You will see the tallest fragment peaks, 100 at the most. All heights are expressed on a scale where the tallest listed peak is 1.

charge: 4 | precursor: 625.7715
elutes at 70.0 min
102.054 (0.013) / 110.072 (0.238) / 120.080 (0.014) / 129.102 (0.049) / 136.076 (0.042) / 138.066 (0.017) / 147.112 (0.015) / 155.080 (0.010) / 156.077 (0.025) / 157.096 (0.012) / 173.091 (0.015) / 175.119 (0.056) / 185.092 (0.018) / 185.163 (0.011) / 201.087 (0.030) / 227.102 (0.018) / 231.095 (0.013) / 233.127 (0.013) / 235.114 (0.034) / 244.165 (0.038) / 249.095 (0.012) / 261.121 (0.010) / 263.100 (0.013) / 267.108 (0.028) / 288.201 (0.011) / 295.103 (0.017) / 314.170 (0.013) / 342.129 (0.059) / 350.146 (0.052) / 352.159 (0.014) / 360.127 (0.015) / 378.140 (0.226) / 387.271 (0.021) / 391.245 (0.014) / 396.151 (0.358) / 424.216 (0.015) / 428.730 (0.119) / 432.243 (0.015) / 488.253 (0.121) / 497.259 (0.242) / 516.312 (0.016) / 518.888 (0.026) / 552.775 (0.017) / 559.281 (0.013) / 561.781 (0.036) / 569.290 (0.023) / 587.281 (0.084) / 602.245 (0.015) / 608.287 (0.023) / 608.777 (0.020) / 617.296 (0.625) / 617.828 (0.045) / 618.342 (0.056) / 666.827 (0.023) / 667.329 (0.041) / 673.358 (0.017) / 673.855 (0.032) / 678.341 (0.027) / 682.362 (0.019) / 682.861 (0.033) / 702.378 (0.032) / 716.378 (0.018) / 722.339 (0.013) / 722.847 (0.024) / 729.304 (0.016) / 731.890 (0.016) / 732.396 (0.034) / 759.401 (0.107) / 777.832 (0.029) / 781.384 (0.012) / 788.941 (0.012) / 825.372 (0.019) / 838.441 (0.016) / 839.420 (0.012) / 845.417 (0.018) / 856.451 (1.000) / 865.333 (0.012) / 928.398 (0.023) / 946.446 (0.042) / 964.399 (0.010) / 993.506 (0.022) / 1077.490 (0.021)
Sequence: ESKPYPEDPSC[+57.0215]TM[+31.9898]TEFHSTPK (unlikely)
Annotation:
- y1, 147.112
- y2, 244.165
- y4, 432.243
- y6, 716.378
- y7, 845.417
- y8, 946.446
- y12²⁺, 729.304
- y13²⁺, 777.832
- y13³⁺, 518.888
- b3²⁺, 173.091
- y1-H2O, 129.102
- b4-H2O, 424.216
- b5-H2O, 587.281
- b8-H2O, 928.398
- a1, 102.054
- imm(H), 110.072
- imm(F), 120.080
- imm(Y), 136.076

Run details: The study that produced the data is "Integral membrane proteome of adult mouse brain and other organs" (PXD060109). The sample is from Mus musculus. The sample: genotype: wild type; material: kidney; extract: integral membrane fraction (carbonate-extracted); time: adult. Proteins were proteolysed with trypsin.